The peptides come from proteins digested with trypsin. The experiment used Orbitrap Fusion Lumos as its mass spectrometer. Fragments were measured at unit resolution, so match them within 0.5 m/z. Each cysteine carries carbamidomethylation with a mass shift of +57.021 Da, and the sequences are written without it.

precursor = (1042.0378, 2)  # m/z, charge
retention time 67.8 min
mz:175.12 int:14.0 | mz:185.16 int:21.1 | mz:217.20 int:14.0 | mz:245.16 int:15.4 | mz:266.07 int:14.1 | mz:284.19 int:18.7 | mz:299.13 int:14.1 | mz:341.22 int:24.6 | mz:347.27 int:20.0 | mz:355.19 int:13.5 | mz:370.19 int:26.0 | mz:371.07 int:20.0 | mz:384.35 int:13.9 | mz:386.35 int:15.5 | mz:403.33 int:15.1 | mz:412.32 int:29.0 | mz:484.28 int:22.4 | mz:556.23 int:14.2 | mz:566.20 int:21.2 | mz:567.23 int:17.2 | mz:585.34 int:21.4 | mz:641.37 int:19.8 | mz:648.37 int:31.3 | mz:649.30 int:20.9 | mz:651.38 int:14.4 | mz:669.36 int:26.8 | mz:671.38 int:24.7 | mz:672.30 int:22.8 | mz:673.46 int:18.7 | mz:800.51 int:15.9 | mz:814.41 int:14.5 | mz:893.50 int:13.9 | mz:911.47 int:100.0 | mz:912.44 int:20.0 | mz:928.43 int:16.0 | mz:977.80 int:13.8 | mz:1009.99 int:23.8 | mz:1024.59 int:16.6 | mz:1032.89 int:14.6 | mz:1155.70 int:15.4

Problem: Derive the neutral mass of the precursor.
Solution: Subtract 1.00728 from the m/z and multiply the result by 2: 2082.061 Da.

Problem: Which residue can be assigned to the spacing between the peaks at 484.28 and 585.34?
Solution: The step is 101.06; threonine (T) has residue mass 101.05 and matches it.

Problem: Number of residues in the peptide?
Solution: 21 residues.

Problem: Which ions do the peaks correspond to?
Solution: 347.27 (y3), 484.28 (y4), 585.34 (y5), 814.41 (y8), 911.47 (y9), 1155.70 (y11), 185.16 (b2), 284.19 (b3), 341.22 (b4), 412.32 (b5), 556.23 (b7), 669.36 (b8), 800.51 (b9), 928.43 (b10), 893.50 (y9-H2O), 651.38 (b8-H2O), 384.35 (a5), 641.37 (a8), 1024.59 (y10-H2O or b11-NH3), 1032.89 (precursor-H2O++), 912.44 (y9 isotope)

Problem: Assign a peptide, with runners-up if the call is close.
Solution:
  SPVGASGLMQIMPGTATHTVK (99%)